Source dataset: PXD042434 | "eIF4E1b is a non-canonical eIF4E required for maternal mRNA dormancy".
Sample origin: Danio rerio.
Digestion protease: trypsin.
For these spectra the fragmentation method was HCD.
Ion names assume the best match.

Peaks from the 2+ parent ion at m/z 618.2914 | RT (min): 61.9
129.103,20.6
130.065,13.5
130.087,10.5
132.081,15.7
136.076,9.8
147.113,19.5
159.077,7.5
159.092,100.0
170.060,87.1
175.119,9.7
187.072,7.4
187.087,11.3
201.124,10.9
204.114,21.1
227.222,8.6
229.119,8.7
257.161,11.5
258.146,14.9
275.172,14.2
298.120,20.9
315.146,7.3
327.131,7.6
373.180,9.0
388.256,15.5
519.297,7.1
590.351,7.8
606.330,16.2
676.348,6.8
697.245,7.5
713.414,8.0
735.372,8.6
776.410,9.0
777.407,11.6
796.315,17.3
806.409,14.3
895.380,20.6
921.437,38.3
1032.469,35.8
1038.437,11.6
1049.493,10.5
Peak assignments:
- y1+, 147.113
- y2+, 275.172
- y3+, 388.256
- y4+, 519.297
- y5+, 606.330
- y6+, 735.372
- y7+, 806.409
- y8+, 921.437
- y9+, 1049.493
- b2+, 315.146
- y1-H2O+, 129.103
- y1-NH3+, 130.087
- y2-H2O+, 257.161
- y2-NH3+, 258.146
- y9-NH3+, 1032.469
- b2-NH3+, 298.120
- internal-DA-CO, 159.077
- internal-DA, 187.072
- immonium W, 159.092
ID: WQDAESMLQK - 0.99
Modified residues: none; Error: +2.4 ppm; Explained intensity: 55%; Bond coverage: 9 of 9; Protein: Sorting nexin-1 (snx1a, B3DKJ3); Taxon: Danio rerio